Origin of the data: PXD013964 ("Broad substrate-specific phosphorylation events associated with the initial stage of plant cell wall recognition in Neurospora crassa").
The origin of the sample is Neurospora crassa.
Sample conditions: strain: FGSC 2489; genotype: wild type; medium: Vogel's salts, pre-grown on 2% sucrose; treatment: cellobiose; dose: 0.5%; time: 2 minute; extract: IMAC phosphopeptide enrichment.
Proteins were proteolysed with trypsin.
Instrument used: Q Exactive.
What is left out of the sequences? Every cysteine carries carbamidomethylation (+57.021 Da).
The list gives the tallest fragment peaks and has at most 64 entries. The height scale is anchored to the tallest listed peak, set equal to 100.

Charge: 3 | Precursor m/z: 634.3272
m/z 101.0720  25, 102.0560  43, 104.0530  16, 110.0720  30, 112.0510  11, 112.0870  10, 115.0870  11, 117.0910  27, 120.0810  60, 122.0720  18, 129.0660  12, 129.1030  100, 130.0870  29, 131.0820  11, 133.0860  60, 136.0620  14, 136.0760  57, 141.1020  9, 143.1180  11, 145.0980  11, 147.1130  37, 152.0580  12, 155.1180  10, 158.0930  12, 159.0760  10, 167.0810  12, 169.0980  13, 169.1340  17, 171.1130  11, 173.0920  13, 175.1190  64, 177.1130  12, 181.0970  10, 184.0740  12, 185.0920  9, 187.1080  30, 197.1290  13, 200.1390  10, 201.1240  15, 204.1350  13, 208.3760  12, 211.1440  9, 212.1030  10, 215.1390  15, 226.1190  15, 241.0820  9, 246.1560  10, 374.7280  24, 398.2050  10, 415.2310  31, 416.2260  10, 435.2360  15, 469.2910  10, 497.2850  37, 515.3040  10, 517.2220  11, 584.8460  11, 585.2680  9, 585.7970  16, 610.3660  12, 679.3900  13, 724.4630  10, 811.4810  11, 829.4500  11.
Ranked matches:
1) GRSPVIS[+79.9663]PTDSPRPLNK [medium]
2) GRSPVISPT[+79.9663]DSPRPLNK [very low]
The doubt is over which residue is modified.
Protein: Mucin-7 (NCU02952, Q7SHF2); Species: Neurospora crassa
Ion assignments (first sequence):
m/z 101.0720  25 <?>, 102.0560  43 <?>, 104.0530  16 <?>, 110.0720  30 <?>, 112.0510  11 <?>, 112.0870  10 <R-NH3 immonium>, 115.0870  11 <?>, 117.0910  27 <?>, 120.0810  60 <?>, 122.0720  18 <?>, 129.0660  12 <?>, 129.1030  100 <y1-H2O>, 130.0870  29 <y1-NH3>, 131.0820  11 <y2(2+)>, 133.0860  60 <?>, 136.0620  14 <?>, 136.0760  57 <?>, 141.1020  9 <?>, 143.1180  11 <?>, 145.0980  11 <?>, 147.1130  37 <y1>, 152.0580  12 <?>, 155.1180  10 <?>, 158.0930  12 <?>, 159.0760  10 <?>, 167.0810  12 <?>, 169.0980  13 <?>, 169.1340  17 <?>, 171.1130  11 <?>, 173.0920  13 <?>, 175.1190  64 <?>, 177.1130  12 <?>, 181.0970  10 <?>, 184.0740  12 <?>, 185.0920  9 <?>, 187.1080  30 <?>, 197.1290  13 <?>, 200.1390  10 <?>, 201.1240  15 <?>, 204.1350  13 <?>, 208.3760  12 <?>, 211.1440  9 <?>, 212.1030  10 <?>, 215.1390  15 <?>, 226.1190  15 <?>, 241.0820  9 <?>, 246.1560  10 <?>, 374.7280  24 <?>, 398.2050  10 <?>, 415.2310  31 <?>, 416.2260  10 <?>, 435.2360  15 <?>, 469.2910  10 <a5>, 497.2850  37 <b5>, 515.3040  10 <?>, 517.2220  11 <?>, 584.8460  11 <?>, 585.2680  9 <?>, 585.7970  16 <?>, 610.3660  12 <b6>, 679.3900  13 <b7-H3PO4>, 724.4630  10 <?>, 811.4810  11 <y7>, 829.4500  11 <?>.